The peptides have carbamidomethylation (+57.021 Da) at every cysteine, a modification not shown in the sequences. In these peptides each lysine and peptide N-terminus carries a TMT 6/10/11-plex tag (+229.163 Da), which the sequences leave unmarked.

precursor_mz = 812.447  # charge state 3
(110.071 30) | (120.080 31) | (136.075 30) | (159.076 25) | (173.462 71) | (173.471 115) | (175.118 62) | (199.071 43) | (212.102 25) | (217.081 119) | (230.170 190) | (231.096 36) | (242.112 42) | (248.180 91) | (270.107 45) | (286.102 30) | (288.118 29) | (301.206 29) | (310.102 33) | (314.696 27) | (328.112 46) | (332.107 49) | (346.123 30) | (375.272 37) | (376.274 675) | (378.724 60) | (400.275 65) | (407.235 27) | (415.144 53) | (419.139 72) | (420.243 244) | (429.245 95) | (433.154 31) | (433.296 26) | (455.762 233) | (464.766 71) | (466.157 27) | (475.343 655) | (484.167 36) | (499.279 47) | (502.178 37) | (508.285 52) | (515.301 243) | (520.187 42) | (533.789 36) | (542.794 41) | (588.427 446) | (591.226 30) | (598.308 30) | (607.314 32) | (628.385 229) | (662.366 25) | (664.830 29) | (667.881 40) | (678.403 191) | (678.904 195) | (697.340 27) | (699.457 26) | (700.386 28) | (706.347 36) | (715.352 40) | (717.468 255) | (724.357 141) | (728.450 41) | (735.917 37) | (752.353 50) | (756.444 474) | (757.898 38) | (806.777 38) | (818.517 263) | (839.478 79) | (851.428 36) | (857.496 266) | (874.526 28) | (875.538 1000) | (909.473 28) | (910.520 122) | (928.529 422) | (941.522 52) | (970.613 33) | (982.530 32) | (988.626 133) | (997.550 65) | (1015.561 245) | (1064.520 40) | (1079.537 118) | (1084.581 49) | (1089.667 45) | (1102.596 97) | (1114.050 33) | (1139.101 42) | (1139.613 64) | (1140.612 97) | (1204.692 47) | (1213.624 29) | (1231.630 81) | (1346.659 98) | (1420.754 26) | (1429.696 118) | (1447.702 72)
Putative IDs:
#1 AVDLQTASSEDTIGTEIVK 0.99
Mods: only the fixed ones
Formula: C99[13C]8H181N23[15N]2O38
Theoretical neutral mass: 2434.3208 Da
Matched intensity: 68%
Bond coverage: 18 of 18
Protein: Putative cap-binding protein (CTHT_0061970, G0SE05)
Position in protein: 171-189
Taxon: Chaetomium thermophilum
Neutral mass: 2434.319 Da
Residues whose order the peaks leave open: none
Fragment matches:
internal AS 159.076
internal SE-H2O 199.071
internal SE 217.081
intact tag 230.170
internal TE 231.096
internal GTE-H2O 270.107
internal GTE 288.118
b1 301.206
internal EDT-H2O 328.112
internal SED 332.107
internal EDT 346.123
y1 376.274
b2 400.275
internal SSED 419.139
internal SEDT 433.154
y2 475.343
b3 515.301
y3 588.427
b4 628.385
y4-H2O 699.457
y4 717.468
a5 728.450
b5 756.444
parent-NH3^3+ 806.777
y5 818.517
b6-H2O 839.478
b6 857.496
y6 875.538
b7-H2O 910.520
b7 928.529
y7-H2O 970.613
y7 988.626
b8-H2O 997.550
b8 1015.561
b9-H2O 1084.581
y8 1089.667
b9 1102.596
y9 1204.692
b10-H2O 1213.624
b10 1231.630
b11 1346.659
b12-H2O 1429.696
b12 1447.702

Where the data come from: The sample is from Thermochaetoides thermophila. Sample conditions: strain: CGMCC 3.17990; material: mycelium; medium: CCM medium; time: 3 days growth; temperature: 30, 50 and 55 °C mixed in one TMT set; fraction: 8. Digested with trypsin. Precursors were fragmented using HCD; instrument: Q Exactive Plus.